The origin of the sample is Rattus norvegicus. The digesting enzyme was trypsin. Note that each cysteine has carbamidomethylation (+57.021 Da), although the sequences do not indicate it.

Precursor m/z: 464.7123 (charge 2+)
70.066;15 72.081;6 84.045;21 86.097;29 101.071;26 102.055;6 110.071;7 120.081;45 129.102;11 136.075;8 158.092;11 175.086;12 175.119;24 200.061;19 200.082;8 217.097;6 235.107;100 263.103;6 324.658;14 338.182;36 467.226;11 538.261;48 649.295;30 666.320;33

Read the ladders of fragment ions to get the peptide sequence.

The precursor, m/z 464.7123 with charge state 2+, has neutral mass 927.410 Da.

y series, C-terminal end first, starting from the mass of water plus a proton (19.018):
y1 175.119: +156.101 = R
y2 338.182: +163.063 = Y
y3 467.226: +129.044 = E
y4 538.261: +71.035 = A
y5 666.320: +128.059 = Q
Interval from the last y ion to the full peptide (MH+): 262.10 = a gap that may be D + F, or M + M (this step gives no order)

Together the steps give [262.10 Da]QAEYR, with each open stretch written as its mass.

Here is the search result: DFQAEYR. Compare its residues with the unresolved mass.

- DF: calculated 262.095, observed 262.10
Total: 927.409 Da calculated, 927.410 Da from the precursor.

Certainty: 99%
Peak assignments: {"175.119": "y(1)", "338.182": "y(2)", "467.226": "y(3)", "538.261": "y(4)", "666.320": "y(5)", "263.103": "b(2)", "158.092": "y(1)-NH3", "649.295": "y(5)-NH3", "324.658": "y(5)-H2O^2+", "235.107": "a(2)", "84.045": "imm(E-H2O)", "101.071": "imm(Q)", "102.055": "imm(E)", "120.081": "imm(F)", "136.075": "imm(Y)"}